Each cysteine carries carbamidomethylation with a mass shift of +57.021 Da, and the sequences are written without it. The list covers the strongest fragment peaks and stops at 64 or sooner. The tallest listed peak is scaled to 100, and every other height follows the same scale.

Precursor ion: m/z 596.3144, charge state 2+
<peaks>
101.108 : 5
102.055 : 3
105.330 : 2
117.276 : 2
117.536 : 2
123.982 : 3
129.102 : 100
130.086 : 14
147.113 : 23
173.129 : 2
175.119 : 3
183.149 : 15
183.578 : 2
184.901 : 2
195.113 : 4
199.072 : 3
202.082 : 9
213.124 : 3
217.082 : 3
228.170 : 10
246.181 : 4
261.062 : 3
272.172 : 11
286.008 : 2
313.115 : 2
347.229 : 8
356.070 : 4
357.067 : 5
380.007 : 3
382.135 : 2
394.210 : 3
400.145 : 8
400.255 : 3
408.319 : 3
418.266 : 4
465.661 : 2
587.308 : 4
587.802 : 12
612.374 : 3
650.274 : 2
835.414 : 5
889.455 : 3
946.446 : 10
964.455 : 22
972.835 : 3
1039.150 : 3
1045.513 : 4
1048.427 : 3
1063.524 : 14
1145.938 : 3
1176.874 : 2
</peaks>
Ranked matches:
#1 KVESNSEATVK 99%
PTMs: none
Molecular formula: C49H86N14O20
Calculated mass: 1190.6143 Da
Intensity explained: 66%
Observed mass: 1190.614 Da
Peaks accounted for:
129.10,y1-H2O
147.11,y1
964.46,y9
1063.52,y10
130.09,y1-NH3
587.80,parent-NH3++
228.17,b2
946.45,b9
347.23,y3
835.41,y8
101.11,a1
246.18,y2
418.27,y4
587.31,parent-H2O++
1045.51,b10
102.06,imm(E)
400.26,y4-H2O

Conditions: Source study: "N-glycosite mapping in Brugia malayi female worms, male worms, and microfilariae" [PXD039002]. Taxonomy: Brugia malayi. Sample details: material: whole worms; time: adult female; treatment: PNGase F deglycosylation in 18O water; extract: total tryptic peptides (no enrichment). Digested with trypsin. The instrument was Q Exactive, and the fragmentation method was HCD.